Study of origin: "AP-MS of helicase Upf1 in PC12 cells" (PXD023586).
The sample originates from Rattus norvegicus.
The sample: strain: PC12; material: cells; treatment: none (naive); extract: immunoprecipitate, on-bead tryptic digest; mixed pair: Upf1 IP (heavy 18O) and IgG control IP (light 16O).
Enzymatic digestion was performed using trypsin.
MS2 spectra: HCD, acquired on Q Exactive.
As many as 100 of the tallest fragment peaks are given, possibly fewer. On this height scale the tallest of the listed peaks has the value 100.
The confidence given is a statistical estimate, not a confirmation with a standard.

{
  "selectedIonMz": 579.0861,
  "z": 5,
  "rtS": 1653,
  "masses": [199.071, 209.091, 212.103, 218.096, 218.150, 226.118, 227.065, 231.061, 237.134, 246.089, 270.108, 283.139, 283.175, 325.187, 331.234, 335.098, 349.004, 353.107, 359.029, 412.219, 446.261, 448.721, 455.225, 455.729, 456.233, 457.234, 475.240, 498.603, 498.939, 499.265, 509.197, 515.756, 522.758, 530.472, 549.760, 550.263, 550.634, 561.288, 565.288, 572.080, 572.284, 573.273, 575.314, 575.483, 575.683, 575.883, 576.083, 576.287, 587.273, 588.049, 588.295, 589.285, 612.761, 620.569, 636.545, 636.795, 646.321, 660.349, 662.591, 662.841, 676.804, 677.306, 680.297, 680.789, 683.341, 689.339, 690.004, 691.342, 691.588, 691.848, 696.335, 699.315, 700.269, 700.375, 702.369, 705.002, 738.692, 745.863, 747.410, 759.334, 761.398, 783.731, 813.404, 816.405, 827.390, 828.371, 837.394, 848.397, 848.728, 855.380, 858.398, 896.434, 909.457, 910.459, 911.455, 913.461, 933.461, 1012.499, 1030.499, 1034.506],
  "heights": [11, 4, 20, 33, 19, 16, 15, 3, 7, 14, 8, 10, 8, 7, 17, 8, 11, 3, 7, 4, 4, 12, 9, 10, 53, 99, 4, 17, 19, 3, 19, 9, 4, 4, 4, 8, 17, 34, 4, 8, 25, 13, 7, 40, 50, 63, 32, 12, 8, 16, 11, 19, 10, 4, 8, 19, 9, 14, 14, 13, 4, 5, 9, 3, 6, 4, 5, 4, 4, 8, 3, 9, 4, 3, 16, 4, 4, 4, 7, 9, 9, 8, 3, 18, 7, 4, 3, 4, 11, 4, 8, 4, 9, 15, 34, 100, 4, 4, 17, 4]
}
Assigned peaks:
mz,ion
218.150,y_2 +AK
331.234,y_3 +I
446.261,y_4 +D
561.288,y_5 +N[+0.9840]
660.349,y_6 +V
761.398,y_7 +T
1030.499,y_10 +PGD
515.756,y_10^2+
498.603,y_14^3+
550.634,y_16^3+ +GV
646.321,y_19^3+ +DGN[+0.9840]
689.339,y_20^3+ +E
1012.499,y_10-18
227.065,b_2-18
680.297,b_7-18
612.761,b_12-18^2+
759.334,b_15-18^2+
858.398,b_17-18^2+
575.483,precursor-18^5+
575.683,precursor-17^5+
270.108,PGD internal
283.175,KPG internal
412.219,PGKE internal
498.939,y_14^3+ M+1
575.883,precursor-17^5+ M+1
576.083,precursor-17^5+ M+2
576.287,precursor-17^5+ M+3
Putative peptide: EDGNKPGKEDGN[+0.9840]GVHVVKPGDTVN[+0.9840]DIAK (confidence 60%); alternatively EDGN[+0.9840]KPGKEDGNGVHVVKPGDTVN[+0.9840]DIAK (confidence 10%); alternatively EDGNKPGKEDGNGVHVVKPGDTVN[+0.9840]DIAK at M+1 (confidence 5%); alternatively something unlisted (confidence 25%)
Neutral mass: 2890.394 Da